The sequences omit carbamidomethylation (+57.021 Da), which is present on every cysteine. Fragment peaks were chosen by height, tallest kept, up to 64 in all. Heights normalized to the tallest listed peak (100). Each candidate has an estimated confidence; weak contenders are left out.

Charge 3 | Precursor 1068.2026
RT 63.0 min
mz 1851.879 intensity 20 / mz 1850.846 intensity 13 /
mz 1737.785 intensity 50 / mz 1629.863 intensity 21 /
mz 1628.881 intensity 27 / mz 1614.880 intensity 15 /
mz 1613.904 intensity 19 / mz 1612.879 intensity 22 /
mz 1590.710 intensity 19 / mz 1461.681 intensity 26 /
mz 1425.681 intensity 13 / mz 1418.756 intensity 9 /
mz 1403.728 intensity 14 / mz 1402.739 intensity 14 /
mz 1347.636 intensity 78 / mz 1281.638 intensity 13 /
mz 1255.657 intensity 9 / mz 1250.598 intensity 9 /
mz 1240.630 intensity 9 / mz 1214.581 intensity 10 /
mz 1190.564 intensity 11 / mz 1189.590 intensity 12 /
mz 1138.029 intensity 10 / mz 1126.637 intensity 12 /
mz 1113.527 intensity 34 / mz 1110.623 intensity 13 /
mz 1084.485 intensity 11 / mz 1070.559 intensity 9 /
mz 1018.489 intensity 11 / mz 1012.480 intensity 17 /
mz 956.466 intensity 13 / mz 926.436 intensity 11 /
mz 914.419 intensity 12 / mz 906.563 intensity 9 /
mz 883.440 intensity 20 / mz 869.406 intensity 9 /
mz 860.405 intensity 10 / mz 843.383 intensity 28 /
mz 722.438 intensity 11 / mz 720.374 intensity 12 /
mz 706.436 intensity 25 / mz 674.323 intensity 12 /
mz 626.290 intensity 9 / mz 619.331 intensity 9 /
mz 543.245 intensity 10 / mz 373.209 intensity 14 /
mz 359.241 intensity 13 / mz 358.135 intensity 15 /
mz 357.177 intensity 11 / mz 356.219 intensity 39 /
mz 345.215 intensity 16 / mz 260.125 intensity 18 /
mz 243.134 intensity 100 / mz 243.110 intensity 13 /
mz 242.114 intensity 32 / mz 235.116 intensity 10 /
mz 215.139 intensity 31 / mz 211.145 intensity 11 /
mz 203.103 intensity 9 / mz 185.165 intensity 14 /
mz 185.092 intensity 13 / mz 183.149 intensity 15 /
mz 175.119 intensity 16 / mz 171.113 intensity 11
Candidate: LELVNQDVQEALIFENPHTEYTMEALR - 99%
Theoretical neutral mass: 3201.5652 Da
Intensity explained: 50%
Bond coverage: 14 of 26
Cleavage: one end was not made by the enzyme
Labelled peaks: b2 (243.134), y11 (1347.636), y14 (1737.785), b3 (356.219), y9 (1113.527), a2 (215.139), y12 (1461.681), b14 (1612.879), y7 (883.440), y13 (1590.710), y8 (1012.480), y1 (175.119), internal NQD (358.135), internal NQ (243.110), y3 (359.241), y6 (720.374), y11(2+) (674.323), internal VQE (357.177), y19-17(2+) (1138.029), y14-18(2+) (860.405), y10 (1250.598), y14(2+) (869.406), y5 (619.331)

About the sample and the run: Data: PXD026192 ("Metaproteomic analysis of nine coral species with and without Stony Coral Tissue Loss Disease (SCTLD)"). Experimental condition: organism: Meandrina meandrites; material: coral nubbin (tissue with skeleton). Proteins were proteolysed with trypsin. Data acquired on Orbitrap Fusion Lumos.